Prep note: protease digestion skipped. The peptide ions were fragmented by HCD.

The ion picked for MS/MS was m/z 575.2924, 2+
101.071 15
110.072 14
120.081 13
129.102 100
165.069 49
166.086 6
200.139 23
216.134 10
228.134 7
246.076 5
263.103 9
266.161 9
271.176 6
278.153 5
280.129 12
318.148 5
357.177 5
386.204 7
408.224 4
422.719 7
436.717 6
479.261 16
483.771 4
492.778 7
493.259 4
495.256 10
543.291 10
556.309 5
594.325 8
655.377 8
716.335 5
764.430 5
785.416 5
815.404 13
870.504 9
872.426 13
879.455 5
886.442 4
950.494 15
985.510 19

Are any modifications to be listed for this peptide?
Yes, report oxidation on M10 and amidation on the C-terminus.

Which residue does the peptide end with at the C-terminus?
Methionine, M.

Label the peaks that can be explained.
{"y1-64": 101.071, "imm H": 110.072, "imm F": 120.081, "y1": 165.069, "b2": 266.161, "y3-64": 271.176, "y2": 278.153, "b8^2": 436.717, "b9^2": 493.259, "p-64^2": 543.291, "b6": 716.335, "b7": 815.404, "b8": 872.426, "b9": 985.510}

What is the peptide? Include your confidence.
HKTDSFVGLM[Oxidation]-[Amidated]
Match confidence: firm

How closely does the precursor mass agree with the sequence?
Calculated m/z 575.2897 implies an error of +4.7 ppm.

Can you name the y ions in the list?
y1 and y2.